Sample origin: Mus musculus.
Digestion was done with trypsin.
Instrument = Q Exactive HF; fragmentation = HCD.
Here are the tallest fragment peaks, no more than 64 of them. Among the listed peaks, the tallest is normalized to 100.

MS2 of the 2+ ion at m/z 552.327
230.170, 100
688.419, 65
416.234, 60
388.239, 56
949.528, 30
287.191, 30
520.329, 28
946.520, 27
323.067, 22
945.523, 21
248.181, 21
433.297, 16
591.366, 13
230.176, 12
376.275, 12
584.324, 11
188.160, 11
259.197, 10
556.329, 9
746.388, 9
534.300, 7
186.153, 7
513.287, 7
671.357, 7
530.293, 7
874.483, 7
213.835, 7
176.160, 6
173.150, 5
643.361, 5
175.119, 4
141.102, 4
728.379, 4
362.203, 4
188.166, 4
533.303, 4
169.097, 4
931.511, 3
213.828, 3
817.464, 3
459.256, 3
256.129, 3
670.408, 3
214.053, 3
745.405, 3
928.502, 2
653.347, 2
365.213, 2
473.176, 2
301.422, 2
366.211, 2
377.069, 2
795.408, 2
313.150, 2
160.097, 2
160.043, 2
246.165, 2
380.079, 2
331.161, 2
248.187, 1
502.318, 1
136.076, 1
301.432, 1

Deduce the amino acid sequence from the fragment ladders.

Neutral mass 1102.639 Da (precursor m/z 552.327, 2+).

y ladder (C-terminus first), start = water + proton (19.018):
y1 376.275: +357.257 = K(+229.16)
y2 433.297: +57.022 = G
y3 520.329: +87.032 = S
y4 591.366: +71.037 = A
y5 688.419: +97.053 = P
y6 817.464: +129.045 = E
What is left from the last y ion to MH+: 286.18 = G with the terminal +229.16

b series, N-terminal end first, starting from the mass of a proton (1.007):
b1 287.191: +286.184 = G with the terminal +229.16
b2 416.234: +129.043 = E
b3 513.287: +97.053 = P
b4 584.324: +71.037 = A
b5 671.357: +87.033 = S
b6 728.379: +57.022 = G
(MH+ - H2O) less the final b ion: 357.26 = K(+229.16)

Answer: the peptide is [TMT6plex]-GEPASGK[TMT6plex], with calculated mass 1102.639 Da.

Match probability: 0.99
Identified fragments: int. PA-CO = 141.102, int. PA = 169.097, intact tag = 230.170, int. PAS = 256.129, a1 = 259.197, b1 = 287.191, int. PASG = 313.150, y1 = 376.275, a2 = 388.239, b2 = 416.234, y2 = 433.297, y3-H2O = 502.318, b3 = 513.287, y3 = 520.329, a4 = 556.329, b4 = 584.324, y4 = 591.366, a5 = 643.361, b5-H2O = 653.347, y5-H2O = 670.408, b5 = 671.357, y5 = 688.419, b6 = 728.379, y6 = 817.464